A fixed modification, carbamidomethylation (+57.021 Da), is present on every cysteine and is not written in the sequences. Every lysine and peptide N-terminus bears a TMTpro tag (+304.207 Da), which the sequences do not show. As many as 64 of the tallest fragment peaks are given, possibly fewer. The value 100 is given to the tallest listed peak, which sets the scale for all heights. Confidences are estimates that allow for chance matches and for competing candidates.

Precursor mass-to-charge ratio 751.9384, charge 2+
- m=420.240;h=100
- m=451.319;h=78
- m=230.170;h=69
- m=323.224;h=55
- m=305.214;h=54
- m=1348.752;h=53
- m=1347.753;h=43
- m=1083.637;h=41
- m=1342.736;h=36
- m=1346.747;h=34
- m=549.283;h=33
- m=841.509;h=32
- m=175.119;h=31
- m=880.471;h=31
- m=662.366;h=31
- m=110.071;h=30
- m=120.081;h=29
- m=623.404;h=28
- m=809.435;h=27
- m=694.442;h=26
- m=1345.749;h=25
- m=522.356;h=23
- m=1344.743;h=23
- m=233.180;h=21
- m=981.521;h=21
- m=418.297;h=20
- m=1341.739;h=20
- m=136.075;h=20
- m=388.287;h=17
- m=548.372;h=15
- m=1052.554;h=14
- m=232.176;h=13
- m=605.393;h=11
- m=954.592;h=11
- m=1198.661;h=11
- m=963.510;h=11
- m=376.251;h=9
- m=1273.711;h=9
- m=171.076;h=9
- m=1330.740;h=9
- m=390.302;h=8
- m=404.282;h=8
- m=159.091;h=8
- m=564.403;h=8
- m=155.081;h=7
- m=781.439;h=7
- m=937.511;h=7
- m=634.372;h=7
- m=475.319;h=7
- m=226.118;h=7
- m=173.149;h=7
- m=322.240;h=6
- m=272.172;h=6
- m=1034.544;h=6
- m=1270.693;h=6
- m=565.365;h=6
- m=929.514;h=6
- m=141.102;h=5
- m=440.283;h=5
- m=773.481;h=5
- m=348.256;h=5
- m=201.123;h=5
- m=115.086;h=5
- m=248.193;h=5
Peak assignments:
| m/z | ion |
|---|---|
| 451.319 | y1 +K |
| 522.356 | y2 +A |
| 623.404 | y3 +T |
| 694.442 | y4 +A |
| 841.509 | y5 +F |
| 954.592 | y6 +I |
| 1083.637 | y7 +E |
| 420.240 | b1 +D |
| 549.283 | b2 +E |
| 662.366 | b3 +I |
| 809.435 | b4 +F |
| 880.471 | b5 +A |
| 981.521 | b6 +T |
| 1052.554 | b7 +A |
| 605.393 | y3-H2O |
| 963.510 | b6-H2O |
| 1034.544 | b7-H2O |
| 634.372 | a3 |
| 781.439 | a4 |
| 120.081 | immonium F |
| 305.214 | whole tag |
Proposed peptide: DEIFATAK - 99%
Modifications: only the fixed ones
Calculated mass: 1501.8637 Da
Precursor error: -1.0 ppm
Matched intensity: 47%
Cleavages seen: 7 of 7
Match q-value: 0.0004
From protein: Myosin-11 (MYH11, P35749)
Protein's organism: Homo sapiens

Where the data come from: Species sampled: Homo sapiens. Proteins were digested with trypsin. Measured on Orbitrap Exploris 480 (HCD).